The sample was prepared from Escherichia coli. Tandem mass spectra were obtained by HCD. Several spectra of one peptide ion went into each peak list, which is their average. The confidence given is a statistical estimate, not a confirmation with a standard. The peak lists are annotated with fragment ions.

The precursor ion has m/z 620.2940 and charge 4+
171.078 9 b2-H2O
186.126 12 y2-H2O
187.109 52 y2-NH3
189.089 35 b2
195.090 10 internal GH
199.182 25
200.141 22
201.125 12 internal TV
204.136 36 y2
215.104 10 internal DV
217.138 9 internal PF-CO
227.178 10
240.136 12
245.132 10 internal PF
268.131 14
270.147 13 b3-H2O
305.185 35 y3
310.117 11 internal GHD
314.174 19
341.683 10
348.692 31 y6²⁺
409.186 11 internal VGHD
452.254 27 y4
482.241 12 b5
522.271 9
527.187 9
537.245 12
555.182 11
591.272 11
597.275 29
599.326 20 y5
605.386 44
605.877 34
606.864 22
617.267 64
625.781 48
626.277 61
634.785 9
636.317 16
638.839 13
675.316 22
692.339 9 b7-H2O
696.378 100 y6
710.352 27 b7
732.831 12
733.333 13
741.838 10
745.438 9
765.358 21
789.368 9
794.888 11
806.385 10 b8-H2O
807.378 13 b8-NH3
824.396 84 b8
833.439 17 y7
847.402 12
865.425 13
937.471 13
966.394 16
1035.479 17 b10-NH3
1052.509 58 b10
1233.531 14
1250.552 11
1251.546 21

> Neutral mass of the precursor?
Take the m/z, subtract 1.00728, multiply what remains by 4, and you get 2477.147 Da.

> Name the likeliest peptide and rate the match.
* STVGHDLNLDVC(ox)SKC(cam)HPFFTGK (very high, 99%)

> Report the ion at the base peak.
m/z: 696.378 | Ion: y6 | Description: the last 6 residues (PFFTGK), charge 1+

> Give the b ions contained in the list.
b2, b5, b7, b8 and b10.

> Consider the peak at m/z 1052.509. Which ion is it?
m/z 1052.509 is due to b10, that is, the first 10 residues (STVGHDLNLD), charge 1+.

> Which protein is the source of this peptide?
Large ribosomal subunit protein bL31 (rpmE, P0A7M9), residues 26 to 47.